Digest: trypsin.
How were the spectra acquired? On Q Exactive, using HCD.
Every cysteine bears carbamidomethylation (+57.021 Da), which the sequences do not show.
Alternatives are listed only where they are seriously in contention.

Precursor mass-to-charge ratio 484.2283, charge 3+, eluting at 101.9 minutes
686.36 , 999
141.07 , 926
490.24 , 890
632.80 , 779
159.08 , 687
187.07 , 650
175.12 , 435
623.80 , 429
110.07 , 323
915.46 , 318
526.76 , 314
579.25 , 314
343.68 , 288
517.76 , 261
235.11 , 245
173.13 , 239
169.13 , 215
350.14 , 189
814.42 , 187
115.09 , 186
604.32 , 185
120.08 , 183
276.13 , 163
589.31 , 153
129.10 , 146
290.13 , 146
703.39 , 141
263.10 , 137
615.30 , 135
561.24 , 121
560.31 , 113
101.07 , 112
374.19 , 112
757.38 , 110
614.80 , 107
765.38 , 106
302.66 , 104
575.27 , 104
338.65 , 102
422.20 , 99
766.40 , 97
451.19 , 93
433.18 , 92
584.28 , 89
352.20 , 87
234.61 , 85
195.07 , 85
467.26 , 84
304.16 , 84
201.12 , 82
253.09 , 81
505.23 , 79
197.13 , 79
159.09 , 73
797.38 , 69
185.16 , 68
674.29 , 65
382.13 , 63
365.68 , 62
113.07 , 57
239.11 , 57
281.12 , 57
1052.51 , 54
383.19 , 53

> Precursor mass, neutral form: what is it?
First m/z − 1.00728, then × 3: 1449.663 Da.

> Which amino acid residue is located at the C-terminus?
Arginine (R)

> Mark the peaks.
ion	m/z
Q immonium	101.07
H immonium	110.07
a2	159.08
W immonium	159.09
internal-PV-CO	169.13
y1	175.12
b2	187.07
internal-PV	197.13
internal-HT	239.11
internal-DH	253.09
y2	304.16
y5++	343.68
internal-PDH	350.14
y10+++	422.20
y3	490.24
y8-H2O++	517.76
y8++	526.76
y9-H2O++	575.27
internal-PDHTQ	579.25
y9++	584.28
y4	589.31
y10-H2O++	623.80
y10++	632.80
y5	686.36
y6-NH3	797.38
y6	814.42
y7	915.46

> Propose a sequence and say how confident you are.
ADPDHTQPVWER, probability 0.99